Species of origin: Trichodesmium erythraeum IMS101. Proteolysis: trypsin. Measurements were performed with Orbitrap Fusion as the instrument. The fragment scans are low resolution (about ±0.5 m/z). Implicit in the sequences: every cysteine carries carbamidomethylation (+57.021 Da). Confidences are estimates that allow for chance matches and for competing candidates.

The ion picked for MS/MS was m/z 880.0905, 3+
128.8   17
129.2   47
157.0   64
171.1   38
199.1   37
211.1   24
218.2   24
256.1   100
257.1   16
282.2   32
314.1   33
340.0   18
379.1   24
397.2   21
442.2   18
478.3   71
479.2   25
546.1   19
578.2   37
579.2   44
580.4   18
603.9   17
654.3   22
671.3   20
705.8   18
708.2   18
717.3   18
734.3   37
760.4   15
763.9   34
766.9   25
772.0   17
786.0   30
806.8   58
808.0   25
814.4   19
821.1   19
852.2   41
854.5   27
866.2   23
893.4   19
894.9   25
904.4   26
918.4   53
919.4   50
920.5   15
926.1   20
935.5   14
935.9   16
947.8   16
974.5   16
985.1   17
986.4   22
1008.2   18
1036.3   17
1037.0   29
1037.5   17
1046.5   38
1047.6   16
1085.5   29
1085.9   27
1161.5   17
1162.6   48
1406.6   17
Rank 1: GVVVDPTTYDWEDDKPLETPYAK 99%
PTMs: none | Chemical formula: C120H176N26O41 | Theoretical neutral mass: 2637.2486 Da | Mass error: +0.4 ppm | Share of listed intensity explained: 38% | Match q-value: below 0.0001 | Residues the ladder does not order: G1-V2, V4-D5, Y9-D13, P16-L17, P20-Y21, A22-K23
Marked peaks: 218.2 (y2), 478.3 (y4), 579.2 (y5), 708.2 (y6), 918.4 (y8), 1046.5 (y9), 1161.5 (y10), 935.9 (y15(2+)), 986.4 (y16(2+)), 1037.0 (y17(2+)), 1085.5 (y18(2+)), 157.0 (b2), 256.1 (b3), 442.2 (a5), 904.4 (a9), 129.2 (a2 or y1-H2O), 479.2 (y4 isotope), 580.4 (y5 isotope), 1047.6 (y9 isotope)